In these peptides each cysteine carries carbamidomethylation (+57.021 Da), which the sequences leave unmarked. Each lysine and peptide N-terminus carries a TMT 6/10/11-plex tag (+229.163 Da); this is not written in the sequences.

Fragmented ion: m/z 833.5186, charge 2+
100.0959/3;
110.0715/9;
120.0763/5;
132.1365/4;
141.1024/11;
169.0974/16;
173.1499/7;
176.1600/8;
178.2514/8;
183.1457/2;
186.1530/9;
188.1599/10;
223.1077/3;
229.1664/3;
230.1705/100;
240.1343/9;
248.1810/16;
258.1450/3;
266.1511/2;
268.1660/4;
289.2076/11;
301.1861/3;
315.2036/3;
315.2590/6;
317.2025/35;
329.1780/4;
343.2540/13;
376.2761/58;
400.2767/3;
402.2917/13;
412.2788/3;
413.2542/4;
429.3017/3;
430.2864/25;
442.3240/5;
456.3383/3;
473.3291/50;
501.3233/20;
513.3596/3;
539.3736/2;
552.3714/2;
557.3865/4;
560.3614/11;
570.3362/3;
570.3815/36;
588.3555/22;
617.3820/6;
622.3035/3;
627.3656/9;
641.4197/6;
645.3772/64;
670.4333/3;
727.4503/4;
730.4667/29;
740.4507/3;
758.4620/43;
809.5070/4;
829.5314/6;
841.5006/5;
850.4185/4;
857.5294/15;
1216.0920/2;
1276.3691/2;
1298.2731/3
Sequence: SLASGLVPAAPPK
Est. probability: 99%
Modifications: only the fixed ones
Elemental formula: C71[13C]8H134N16[15N]2O20
Precursor mass error: -0.3 ppm
Share of listed intensity explained: 78%
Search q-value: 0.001
Species: Homo sapiens
Observed mass: 1665.023 Da
Specificity: one end was not made by the enzyme
Residues the ladder does not order: P8-A9
Fragment annotation: cleaved tag = 230.1705, b5 = 645.3772, y1 = 376.2761, y2 = 473.3291, b6 = 758.4620, y3 = 570.3815, b1 = 317.2025, a6 = 730.4667, b2 = 430.2864, b4 = 588.3555, b3 = 501.3233, PA internal = 169.0974, b7 = 857.5294, a2 = 402.2917, a1 = 289.2076, PA-CO internal = 141.1024, a4 = 560.3614, b5-H2O = 627.3656, PAA internal = 240.1343, a5 = 617.3820, y4 = 641.4197, a7 = 829.5314, y6 = 809.5070, VPA internal = 268.1660, SGL internal = 258.1450, b6-H2O = 740.4507, b2-H2O = 412.2788, y3-H2O = 552.3714, APP internal = 266.1511

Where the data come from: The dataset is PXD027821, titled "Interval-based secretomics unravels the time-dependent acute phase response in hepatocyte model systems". Biological source: Homo sapiens. The study measures time-resolved protein secretion of the hepatocyte cell lines HepG2 and HepaRG after acute-phase stimulation with IL1b or IL6, using short serum-free collection windows over several days. It also tests ADAM and matrix metalloprotease inhibitors, such as TAPI-0, for their effect on cell surface shedding. Samples were multiplexed with TMT labels. The peptides result from digestion with trypsin. Spectra were acquired on Q Exactive.